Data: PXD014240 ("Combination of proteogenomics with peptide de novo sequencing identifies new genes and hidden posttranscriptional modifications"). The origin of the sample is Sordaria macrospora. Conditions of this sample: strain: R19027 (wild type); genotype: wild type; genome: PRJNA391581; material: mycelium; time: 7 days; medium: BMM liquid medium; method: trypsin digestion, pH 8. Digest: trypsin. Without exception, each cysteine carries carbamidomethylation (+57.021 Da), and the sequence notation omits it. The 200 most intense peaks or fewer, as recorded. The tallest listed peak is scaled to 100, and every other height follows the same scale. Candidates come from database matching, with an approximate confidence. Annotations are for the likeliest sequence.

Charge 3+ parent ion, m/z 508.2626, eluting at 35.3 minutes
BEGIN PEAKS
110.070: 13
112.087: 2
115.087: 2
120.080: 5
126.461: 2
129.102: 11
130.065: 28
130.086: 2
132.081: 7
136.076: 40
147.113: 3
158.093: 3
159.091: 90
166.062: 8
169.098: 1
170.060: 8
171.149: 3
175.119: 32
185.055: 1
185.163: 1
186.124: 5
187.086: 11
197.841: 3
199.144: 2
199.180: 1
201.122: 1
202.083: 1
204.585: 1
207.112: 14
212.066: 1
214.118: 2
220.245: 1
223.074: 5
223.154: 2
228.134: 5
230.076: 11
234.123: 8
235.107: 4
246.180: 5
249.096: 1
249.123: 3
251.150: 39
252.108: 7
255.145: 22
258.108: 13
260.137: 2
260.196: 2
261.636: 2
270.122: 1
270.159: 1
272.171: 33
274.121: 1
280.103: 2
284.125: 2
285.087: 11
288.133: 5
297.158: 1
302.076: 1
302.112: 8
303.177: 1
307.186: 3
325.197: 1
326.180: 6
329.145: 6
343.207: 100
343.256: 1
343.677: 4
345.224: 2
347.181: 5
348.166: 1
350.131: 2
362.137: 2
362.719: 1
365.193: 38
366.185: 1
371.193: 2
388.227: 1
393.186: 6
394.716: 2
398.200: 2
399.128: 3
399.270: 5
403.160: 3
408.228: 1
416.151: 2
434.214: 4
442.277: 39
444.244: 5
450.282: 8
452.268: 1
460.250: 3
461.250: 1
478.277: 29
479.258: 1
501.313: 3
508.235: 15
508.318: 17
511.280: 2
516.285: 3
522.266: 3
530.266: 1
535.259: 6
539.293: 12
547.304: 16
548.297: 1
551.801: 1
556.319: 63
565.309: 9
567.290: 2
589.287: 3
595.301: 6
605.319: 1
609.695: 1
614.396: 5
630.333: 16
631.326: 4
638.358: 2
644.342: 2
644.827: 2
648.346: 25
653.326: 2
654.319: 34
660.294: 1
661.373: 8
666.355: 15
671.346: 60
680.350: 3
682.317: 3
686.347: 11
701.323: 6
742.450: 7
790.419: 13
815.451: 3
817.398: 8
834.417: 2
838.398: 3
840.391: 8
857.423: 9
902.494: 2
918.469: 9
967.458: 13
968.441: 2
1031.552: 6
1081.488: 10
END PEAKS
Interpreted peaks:
  175.12 y1 +R
  272.17 y2 +P
  343.21 y3 +A
  442.28 y4 +V
  556.32 y5 +N
  671.35 y6 +D
  857.42 y7 +W
  251.15 b2 +IH
  365.19 b3 +N
  478.28 b4 +L
  565.31 b5 +S
  666.36 b6 +T
  967.46 b8 +WD
  158.09 y1-NH3
  255.15 y2-NH3
  325.20 y3-H2O
  326.18 y3-NH3
  539.29 y5-NH3
  654.32 y6-NH3
  840.39 y7-NH3
  347.18 b3-H2O
  348.17 b3-NH3
  547.30 b5-H2O
  648.35 b6-H2O
  834.42 b7-H2O
  223.15 a2
  638.36 a6
  169.10 int. AP
  186.12 int. NV-CO
  201.12 int. LS
  202.08 int. DN-CO
  214.12 int. NV
  228.13 int. NL
  230.08 int. DN
  252.11 int. HN
  260.14 int. TW-CO
  270.12 int. TW-H2O
  288.13 int. TW
  302.11 int. WD
  329.15 int. DNV
  403.16 int. TWD
  110.07 imm(H)
  112.09 imm(R-NH3)
  159.09 imm(W)
Proposed sequence: IHNLSTWDNVAPR
Probability correct: 99%
Mods: none
Chemical formula: C67H103N21O20
Error: -1.9 ppm
Cleavages seen: 11 of 12
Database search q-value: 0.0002
Residues whose order the peaks leave open: I1-H2
Probably mixed in: YADAALQENPFRK, 3+, precursor 508.26. Ions: y1 147.11, b2 235.11, b3 350.13, y3 450.28, y5 661.37, y6 790.42